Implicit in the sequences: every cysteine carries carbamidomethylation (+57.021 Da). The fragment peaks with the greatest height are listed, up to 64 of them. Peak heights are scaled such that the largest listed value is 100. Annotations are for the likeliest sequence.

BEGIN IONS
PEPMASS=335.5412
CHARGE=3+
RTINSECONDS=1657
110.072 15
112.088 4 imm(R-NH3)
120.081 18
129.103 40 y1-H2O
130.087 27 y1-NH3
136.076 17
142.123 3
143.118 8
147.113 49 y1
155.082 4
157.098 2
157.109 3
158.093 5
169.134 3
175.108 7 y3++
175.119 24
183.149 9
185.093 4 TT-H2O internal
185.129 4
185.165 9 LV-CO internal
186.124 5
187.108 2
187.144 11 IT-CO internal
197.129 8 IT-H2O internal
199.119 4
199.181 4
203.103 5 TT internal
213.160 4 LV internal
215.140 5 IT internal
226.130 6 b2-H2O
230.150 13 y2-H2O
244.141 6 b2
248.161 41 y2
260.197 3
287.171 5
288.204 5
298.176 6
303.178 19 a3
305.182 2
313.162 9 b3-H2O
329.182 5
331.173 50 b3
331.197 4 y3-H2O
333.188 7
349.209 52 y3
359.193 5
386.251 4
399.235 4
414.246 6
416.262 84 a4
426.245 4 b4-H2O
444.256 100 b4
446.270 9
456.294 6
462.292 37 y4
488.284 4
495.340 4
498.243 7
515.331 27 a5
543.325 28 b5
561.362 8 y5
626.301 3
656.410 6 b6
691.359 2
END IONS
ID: RSSLVITTK (confidence 99%)
Modified residues: none
Chemical formula: C43H81N13O14
Monoisotopic mass: 1003.6026 Da
Bonds covered: 7 of 8
Order taken from the database: R1-S2

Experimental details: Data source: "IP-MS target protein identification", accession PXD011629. Digestion of the proteins employed trypsin. These are HCD spectra.